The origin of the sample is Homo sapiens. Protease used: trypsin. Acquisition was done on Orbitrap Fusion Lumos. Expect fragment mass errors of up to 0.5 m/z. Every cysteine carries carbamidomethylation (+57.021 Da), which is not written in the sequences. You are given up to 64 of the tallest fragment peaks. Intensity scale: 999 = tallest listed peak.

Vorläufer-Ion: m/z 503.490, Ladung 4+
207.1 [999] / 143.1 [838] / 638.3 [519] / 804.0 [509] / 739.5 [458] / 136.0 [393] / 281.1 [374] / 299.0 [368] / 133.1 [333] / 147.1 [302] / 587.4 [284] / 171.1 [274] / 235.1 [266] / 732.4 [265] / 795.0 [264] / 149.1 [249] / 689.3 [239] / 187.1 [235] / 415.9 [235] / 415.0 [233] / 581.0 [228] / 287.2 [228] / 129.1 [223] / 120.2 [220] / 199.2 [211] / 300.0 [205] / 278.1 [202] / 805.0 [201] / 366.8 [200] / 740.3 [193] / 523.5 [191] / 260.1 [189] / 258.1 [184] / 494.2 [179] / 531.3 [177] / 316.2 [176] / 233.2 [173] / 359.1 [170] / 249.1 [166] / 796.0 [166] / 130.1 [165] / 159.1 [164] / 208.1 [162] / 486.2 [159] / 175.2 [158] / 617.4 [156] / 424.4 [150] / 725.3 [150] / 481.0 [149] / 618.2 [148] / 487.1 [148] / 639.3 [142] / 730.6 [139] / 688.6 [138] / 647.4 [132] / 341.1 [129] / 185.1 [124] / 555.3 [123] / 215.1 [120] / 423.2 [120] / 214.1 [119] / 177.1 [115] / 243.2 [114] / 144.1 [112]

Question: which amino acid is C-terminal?
Lysine [K].

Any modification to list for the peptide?
None to report.

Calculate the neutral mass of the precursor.
2009.931 Da, found by subtracting 1.00728 from the m/z and multiplying the difference by 4.

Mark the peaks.
143.1 [a2]; 638.3 [y10++]; 804.0 [y13++]; 739.5 [y12++]; 147.1 [y1]; 171.1 [b2]; 795.0 [b14++ or y13-H2O++]; 689.3 [y5]; 581.0 [y9++]; 120.2 [imm(F)]; 523.5 [y8++]; 258.1 [b3]; 423.2 [y3]

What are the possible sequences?
GLSFETTDDSLREHFEK
Conf.: 99%